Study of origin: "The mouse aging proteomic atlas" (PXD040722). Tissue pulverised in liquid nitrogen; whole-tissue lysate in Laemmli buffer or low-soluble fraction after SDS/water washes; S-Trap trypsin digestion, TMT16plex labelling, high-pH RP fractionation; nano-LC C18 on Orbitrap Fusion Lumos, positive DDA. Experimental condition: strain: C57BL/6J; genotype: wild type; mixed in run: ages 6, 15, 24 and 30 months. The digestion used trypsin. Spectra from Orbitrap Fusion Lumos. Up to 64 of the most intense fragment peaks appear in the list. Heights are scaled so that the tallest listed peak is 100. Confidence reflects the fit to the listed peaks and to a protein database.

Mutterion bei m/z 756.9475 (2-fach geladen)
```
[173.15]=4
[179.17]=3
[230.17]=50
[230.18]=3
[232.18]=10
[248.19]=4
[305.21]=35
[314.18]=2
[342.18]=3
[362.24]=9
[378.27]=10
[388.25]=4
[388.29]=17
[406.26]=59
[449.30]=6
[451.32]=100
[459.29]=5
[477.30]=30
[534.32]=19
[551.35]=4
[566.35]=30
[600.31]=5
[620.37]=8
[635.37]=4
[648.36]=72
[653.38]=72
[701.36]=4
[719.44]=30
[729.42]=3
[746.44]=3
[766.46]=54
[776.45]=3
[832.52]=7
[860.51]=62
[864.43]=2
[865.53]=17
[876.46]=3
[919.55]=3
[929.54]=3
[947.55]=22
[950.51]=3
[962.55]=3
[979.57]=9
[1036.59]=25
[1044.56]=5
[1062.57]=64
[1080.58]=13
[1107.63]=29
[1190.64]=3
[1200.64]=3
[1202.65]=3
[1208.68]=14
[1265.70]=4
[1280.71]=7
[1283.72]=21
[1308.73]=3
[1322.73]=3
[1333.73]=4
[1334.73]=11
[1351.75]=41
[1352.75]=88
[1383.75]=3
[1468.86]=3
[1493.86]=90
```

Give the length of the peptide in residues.
Its length is 9 residues.

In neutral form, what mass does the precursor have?
Mass (neutral) 1511.880 Da, computed as (m/z − 1.00728) × 2.

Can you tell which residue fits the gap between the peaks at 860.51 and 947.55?
Subtraction gives 87.04, which matches the residue mass of serine (S) (87.03).

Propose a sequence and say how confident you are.
(tmtpro)-TAGNVLSDK(tmtpro) (confidence 99%)

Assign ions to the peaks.
305.21 (tag ion) | 342.18 (int(AGNV)) | 378.27 (a1) | 406.26 (b1) | 449.30 (a2) | 451.32 (y1) | 459.29 (b2-H2O) | 477.30 (b2) | 534.32 (b3) | 566.35 (y2) | 620.37 (a4) | 635.37 (y3-H2O) | 648.36 (b4) | 653.38 (y3) | 729.42 (b5-H2O) | 766.46 (y4) | 832.52 (a6) | 860.51 (b6) | 865.53 (y5) | 919.55 (a7) | 929.54 (b7-H2O) | 947.55 (b7) | 962.55 (y6-NH3) | 979.57 (y6) | 1036.59 (y7) | 1044.56 (b8-H2O) | 1062.57 (b8) | 1107.63 (y8)